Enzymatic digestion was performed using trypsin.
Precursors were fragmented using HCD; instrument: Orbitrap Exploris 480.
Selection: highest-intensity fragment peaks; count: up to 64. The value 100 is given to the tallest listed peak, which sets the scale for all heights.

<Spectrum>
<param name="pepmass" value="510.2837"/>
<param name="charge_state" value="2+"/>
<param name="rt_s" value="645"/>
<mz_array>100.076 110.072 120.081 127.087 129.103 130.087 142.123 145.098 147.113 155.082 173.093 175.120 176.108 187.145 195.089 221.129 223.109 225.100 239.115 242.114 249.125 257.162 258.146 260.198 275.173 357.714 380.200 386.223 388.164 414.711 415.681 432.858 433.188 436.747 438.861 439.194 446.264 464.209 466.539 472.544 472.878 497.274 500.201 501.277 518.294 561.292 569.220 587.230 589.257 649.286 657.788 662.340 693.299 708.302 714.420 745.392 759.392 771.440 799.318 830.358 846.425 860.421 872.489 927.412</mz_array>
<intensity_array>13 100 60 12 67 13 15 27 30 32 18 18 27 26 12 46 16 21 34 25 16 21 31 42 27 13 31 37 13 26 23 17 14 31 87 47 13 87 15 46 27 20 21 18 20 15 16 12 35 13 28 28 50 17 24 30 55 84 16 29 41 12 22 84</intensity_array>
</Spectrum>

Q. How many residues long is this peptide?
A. Number of residues: 9.

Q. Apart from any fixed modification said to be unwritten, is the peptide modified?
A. No modifications to list.

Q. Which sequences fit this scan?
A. FTGPVKDQK, probability 99%

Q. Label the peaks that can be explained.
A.
| m/z | ion |
|---|---|
| 120.081 | imm(F) |
| 129.103 | y1-18 |
| 130.087 | y1-17 |
| 147.113 | y1 |
| 221.129 | a2 |
| 249.125 | b2 |
| 257.162 | y2-18 |
| 258.146 | y2-17 |
| 275.173 | y2 |
| 357.714 | y6(2+) |
| 386.223 | y7(2+) |
| 436.747 | y8(2+) |
| 501.277 | precursor-18(2+) |
| 518.294 | y4 |
| 714.420 | y6 |
| 745.392 | b7 |
| 771.440 | y7 |
| 872.489 | y8 |

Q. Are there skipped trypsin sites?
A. The chain stayed uncut after K6, which makes 1.

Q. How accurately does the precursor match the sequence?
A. The error is +7.9 ppm relative to the theoretical m/z of 510.2796.

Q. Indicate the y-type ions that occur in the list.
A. y1, y2, y4, y6, y7 and y8.

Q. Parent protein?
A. Membrane protein, Bmp family (DVU_1067, Q72D62, Nitratidesulfovibrio vulgaris), residues 343 to 351.